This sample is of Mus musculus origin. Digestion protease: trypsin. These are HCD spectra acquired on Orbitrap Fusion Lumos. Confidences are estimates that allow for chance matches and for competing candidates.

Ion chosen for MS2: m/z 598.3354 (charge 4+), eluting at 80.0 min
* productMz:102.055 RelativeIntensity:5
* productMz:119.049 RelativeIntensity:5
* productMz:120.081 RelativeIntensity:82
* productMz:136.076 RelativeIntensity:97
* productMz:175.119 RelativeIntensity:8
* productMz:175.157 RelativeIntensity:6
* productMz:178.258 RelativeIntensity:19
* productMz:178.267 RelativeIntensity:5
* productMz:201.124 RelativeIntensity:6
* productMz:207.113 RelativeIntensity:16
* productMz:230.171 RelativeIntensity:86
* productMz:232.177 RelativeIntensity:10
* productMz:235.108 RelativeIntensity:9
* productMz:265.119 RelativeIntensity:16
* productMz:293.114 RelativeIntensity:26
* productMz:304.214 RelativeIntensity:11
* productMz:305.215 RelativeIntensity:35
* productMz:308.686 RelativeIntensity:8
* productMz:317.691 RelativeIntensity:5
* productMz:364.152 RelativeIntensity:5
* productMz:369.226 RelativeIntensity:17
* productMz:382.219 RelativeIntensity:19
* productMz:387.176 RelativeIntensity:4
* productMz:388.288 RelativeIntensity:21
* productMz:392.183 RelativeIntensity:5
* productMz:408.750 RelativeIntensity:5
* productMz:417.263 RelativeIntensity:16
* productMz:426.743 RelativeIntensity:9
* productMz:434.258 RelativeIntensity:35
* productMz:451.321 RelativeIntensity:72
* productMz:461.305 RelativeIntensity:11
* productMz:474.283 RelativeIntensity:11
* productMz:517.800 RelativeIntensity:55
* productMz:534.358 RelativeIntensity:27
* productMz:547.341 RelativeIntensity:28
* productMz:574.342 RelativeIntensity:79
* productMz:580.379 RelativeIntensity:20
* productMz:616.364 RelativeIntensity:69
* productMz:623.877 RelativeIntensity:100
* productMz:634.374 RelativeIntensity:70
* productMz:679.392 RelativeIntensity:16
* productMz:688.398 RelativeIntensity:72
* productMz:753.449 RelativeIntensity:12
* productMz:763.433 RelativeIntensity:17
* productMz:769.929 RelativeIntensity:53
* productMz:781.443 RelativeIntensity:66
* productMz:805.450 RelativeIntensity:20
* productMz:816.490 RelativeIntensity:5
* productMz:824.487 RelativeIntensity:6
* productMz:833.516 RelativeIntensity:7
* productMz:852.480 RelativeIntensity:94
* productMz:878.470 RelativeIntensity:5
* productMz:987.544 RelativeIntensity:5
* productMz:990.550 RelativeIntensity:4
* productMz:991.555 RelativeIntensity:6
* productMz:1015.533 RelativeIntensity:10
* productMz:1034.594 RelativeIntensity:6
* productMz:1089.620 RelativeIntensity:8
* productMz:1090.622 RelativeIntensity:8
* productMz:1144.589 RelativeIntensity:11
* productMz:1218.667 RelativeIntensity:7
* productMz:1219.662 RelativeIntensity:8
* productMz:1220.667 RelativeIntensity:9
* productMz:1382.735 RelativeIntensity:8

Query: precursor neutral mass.
By the relation M = (m/z − 1.00728) × 4, M is 2389.312 Da.

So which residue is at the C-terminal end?
Arginine (R).

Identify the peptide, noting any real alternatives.
1. [+304.2071]-EISFAYEVLSNPEK[+304.2071]R (confidence 99%)

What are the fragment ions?
- 175.119: y1
- 304.214: y2^2
- 833.516: y4
- 417.263: y4^2
- 474.283: y5^2
- 1034.594: y6
- 517.800: y6^2
- 574.342: y7^2
- 623.877: y8^2
- 688.398: y9^2
- 769.929: y10^2
- 805.450: y11^2
- 434.258: b1
- 547.341: b2
- 634.374: b3
- 781.443: b4
- 852.480: b5
- 1144.589: b7
- 816.490: y4-17
- 408.750: y4-17^2
- 679.392: y9-18^2
- 616.364: b3-18
- 763.433: b4-18
- 753.449: a4
- 824.487: a5
- 201.124: int. IS
- 207.113: int. SF-28
- 235.108: int. SF
- 265.119: int. YE-28
- 293.114: int. YE
- 364.152: int. AYE
- 392.183: int. YEV
- 102.055: imm E
- 120.081: imm F
- 136.076: imm Y
- 305.215: intact tag

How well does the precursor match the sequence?
Calculated m/z 598.3357 implies an error of -0.6 ppm.

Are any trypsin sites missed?
1 missed: after K14.

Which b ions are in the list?
b1, b2, b3, b4, b5 and b7.

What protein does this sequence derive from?
DnaJ homolog subfamily A member 2 (Dnaja2, Q9QYJ0), residues 49 to 63.